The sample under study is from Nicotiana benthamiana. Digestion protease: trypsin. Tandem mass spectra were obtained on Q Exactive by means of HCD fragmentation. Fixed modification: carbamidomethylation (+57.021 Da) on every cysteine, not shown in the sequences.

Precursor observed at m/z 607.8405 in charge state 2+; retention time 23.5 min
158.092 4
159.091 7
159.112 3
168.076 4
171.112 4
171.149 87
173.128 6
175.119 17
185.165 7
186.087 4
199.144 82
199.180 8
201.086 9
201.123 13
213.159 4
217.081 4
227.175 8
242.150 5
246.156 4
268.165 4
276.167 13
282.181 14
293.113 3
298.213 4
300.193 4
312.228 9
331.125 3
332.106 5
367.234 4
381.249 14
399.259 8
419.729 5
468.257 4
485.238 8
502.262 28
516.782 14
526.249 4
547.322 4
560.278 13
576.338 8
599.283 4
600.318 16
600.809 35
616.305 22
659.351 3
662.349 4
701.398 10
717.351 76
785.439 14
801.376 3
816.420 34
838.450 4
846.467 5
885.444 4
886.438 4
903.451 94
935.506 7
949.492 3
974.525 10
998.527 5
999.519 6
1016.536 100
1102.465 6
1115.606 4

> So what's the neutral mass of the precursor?
1213.666 Da, i.e. (m/z − 1.00728) × 2.

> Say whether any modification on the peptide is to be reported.
No modification to report.

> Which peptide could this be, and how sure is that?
{"VVLSVTNPETR": "confident"}

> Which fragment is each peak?
1016.536 → y9
903.451 → y8
171.149 → a2
199.144 → b2
717.351 → y6
816.420 → y7
502.262 → y4
616.305 → y5
175.119 → y1
381.249 → b4-H2O
282.181 → int(VLS-H2O)
276.167 → y2
201.123 → int(LS)
312.228 → b3
485.238 → y4-NH3
399.259 → b4
185.165 → int(VL-CO)
173.128 → int(LS-CO)
998.527 → y9-H2O
213.159 → int(VL)
1115.606 → y10
599.283 → y5-NH3
300.193 → int(VLS)
158.092 → y1-NH3
885.444 → y8-H2O

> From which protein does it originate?
ERBB-3 BINDING PROTEIN 1 (LOC104223493, A0A1U7VZQ1, Nicotiana sylvestris), residues 198 to 208 (not unique: other genes encoding it, 2).

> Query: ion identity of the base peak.
The signal at m/z 1016.536 corresponds to y9, namely the last 9 residues (LSVTNPETR), charge 1+.

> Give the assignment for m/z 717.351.
m/z 717.351: y6, the last 6 residues (TNPETR), charge 1+.

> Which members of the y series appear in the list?
y1, y2, y4, y5, y6, y7, y8, y9 and y10.